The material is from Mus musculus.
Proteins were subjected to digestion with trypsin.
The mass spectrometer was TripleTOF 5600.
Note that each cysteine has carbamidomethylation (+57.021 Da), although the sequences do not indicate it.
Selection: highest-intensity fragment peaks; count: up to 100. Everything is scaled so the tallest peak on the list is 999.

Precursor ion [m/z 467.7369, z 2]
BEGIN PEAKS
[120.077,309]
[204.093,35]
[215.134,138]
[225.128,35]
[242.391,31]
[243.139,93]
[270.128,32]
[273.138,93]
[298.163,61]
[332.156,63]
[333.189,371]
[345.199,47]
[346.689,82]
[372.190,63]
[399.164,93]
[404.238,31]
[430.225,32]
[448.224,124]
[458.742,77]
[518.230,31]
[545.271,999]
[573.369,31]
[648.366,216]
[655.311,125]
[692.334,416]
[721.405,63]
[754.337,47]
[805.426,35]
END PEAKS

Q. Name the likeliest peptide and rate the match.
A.
1) ELFPDWK, 0.99

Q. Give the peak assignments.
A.
333.19: y2
448.22: y3
545.27: y4
273.14: y4²⁺
692.33: y5
805.43: y6
243.14: b2
225.13: b2-H2O
372.19: b3-H2O
399.16: int. PDW